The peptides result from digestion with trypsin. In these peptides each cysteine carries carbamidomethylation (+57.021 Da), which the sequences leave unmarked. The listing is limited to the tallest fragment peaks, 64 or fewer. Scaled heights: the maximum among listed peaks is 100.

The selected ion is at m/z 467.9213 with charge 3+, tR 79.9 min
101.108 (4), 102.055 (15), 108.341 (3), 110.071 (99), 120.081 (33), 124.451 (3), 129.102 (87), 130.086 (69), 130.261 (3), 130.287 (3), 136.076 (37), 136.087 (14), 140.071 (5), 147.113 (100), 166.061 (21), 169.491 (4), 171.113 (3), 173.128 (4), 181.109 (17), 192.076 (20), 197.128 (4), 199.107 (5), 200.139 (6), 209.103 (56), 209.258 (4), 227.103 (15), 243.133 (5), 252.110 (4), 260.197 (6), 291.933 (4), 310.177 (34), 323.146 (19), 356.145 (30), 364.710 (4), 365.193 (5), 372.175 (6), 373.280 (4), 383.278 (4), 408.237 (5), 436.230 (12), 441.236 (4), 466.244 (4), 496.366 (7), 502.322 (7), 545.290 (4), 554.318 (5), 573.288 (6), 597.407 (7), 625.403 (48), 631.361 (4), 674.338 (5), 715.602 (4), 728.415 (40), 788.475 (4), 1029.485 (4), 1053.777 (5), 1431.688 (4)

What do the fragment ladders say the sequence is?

The precursor at m/z 467.9213 with charge 3+ has a neutral mass of 1400.742 Da.

Reading the y ions from the C-terminus, with water plus a proton (19.018) as the start:
y1 147.113: +128.095 = K
y2 260.197: +113.084 = L/I
y3 373.280: +113.083 = L/I
y4 502.322: +129.042 = E
y5 631.361: +129.039 = E
y6 728.415: +97.054 = P
Interval from the last y ion to the full peptide (MH+): 673.33 = a gap, not read here

With a proton (1.007) as the starting point, the b ladder from the N-terminus reads:
b2 209.103: +208.096 = a gap, perhaps A + H
b3 323.146: +114.043 = N
b4 436.230: +113.084 = L/I
b5 573.288: +137.058 = H
b6 674.338: +101.050 = T
b ion 1029.485: +355.147 = a gap, not read here
Final b -> MH+ less water: 354.25 = a gap, not read here

So far the sequence reads (208.096 Da)NLHTPEELLK, with masses in place of the unread parts. L stands for leucine or isoleucine, which have the same mass.

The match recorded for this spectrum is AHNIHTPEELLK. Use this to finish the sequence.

AH weighs 208.096, for the gap of 208.096.
Its calculated mass is 1400.741 Da, and the precursor gives 1400.742.

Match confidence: 99%
Peak annotations:
y1	147.113
imm H	110.071
y1-H2O	129.102
y1-NH3	130.086
b2	209.103
y6	728.415
PEE internal	356.145
b3	323.146
a2	181.109
PE internal	227.103
imm E	102.055
b4	436.230
y4	502.322
y2	260.197
b5	573.288
EEL internal	372.175
TP internal	199.107
EL internal	243.133
a4	408.237
b6	674.338
HNI internal	365.193
a5	545.290
y5	631.361
NIHT internal	466.244
HN internal	252.110
b9	1029.485
y6++	364.710
y3	373.280
imm K	101.108
TP-CO internal	171.113